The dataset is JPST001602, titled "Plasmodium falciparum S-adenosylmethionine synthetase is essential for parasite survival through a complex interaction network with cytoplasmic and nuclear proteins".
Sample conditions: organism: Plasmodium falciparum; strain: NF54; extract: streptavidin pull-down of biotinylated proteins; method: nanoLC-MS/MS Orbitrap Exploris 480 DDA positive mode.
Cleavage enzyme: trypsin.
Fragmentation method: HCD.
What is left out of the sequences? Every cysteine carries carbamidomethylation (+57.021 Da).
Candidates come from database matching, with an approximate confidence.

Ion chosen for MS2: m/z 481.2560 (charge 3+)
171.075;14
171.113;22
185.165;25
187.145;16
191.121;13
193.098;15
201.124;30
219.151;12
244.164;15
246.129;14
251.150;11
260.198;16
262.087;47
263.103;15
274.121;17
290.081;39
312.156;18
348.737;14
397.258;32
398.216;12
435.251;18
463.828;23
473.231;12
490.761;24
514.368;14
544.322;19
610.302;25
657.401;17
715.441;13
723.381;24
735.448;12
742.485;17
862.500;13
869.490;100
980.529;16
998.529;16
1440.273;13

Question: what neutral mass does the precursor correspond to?
1440.746 Da, from (m/z − 1.00728) × 3.

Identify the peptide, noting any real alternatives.
GLICEPDLFHIK
Est. probability: 0.99

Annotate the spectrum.
171.11  b2
260.20  y2
397.26  y3
435.25  y7++
490.76  y8-H2O++
544.32  y4
610.30  internal PDLFH
657.40  y5
723.38  internal PDLFHI
869.49  y7
980.53  y8-H2O
998.53  y8

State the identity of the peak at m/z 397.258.
You are looking at y3 at m/z 397.258, which corresponds to the last 3 residues (HIK), charge 1+.

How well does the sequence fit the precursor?
Error +1.8 ppm vs. calculated m/z 481.2551.